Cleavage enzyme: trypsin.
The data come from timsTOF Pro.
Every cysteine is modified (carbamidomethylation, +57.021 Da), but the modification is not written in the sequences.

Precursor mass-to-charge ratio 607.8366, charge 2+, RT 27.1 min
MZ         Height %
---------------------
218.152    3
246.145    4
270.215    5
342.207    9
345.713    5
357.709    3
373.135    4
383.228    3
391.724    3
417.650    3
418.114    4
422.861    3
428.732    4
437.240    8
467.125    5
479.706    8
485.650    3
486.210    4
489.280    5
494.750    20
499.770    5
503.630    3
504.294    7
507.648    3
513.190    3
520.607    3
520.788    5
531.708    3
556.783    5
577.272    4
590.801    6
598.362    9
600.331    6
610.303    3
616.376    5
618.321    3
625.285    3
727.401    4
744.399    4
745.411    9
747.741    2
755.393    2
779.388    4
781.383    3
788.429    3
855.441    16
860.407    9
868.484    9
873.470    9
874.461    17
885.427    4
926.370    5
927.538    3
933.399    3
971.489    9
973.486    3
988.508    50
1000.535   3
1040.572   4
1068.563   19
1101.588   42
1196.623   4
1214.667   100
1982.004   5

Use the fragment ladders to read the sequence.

The uncharged mass of the precursor at m/z 607.8366 (2+) is 1213.659 Da.

The y series goes from the C-terminus, and its starting value is water plus a proton (19.018):
y2 218.152: +199.134 = a gap that fits A + K (order open)
y 616.376: +398.224 = an unresolved gap
y 745.411: +129.035 = E
y 873.470: +128.059 = Q
y 988.508: +115.038 = D
y 1101.588: +113.080 = L/I
Remainder from the last y ion to MH+: 113.08 = L/I

b series, read from the N-terminus, beginning at a proton (1.007):
b 342.207: +341.200 = an unresolved gap
b 868.484: +526.277 = an unresolved gap
b 1068.563: +200.079 = a gap that fits A + E (order open)
Last b ion to MH+ minus water: 128.09 = K

From b 868.484, y 616.376 and the neutral mass: 269.19 = a gap that fits L/I + R (order open)
From b 868.484, y 218.152 and the neutral mass: 129.04 = E
From b 1068.563, y 218.152 and the neutral mass: 71.04 = A

Combined: LLDQE<gap 269.19>EAK. These steps give only the mass of each gap. L = Leu or Ile.

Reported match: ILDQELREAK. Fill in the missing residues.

LR weighs 269.185, for the gap of 269.19.
Peptide mass: 1213.667 Da (calculated).

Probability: 0.99
Fragment annotation: [(218.152, "y2"), (342.207, "b3"), (373.135, "internal-DQE"), (428.732, "y7-NH3++"), (437.240, "y7++"), (494.750, "y8++"), (598.362, "y5-H2O"), (616.376, "y5"), (727.401, "y6-H2O"), (745.411, "y6"), (868.484, "b7"), (873.470, "y7"), (971.489, "y8-NH3"), (988.508, "y8"), (1040.572, "a9"), (1068.563, "b9"), (1101.588, "y9"), (1214.667, "p")]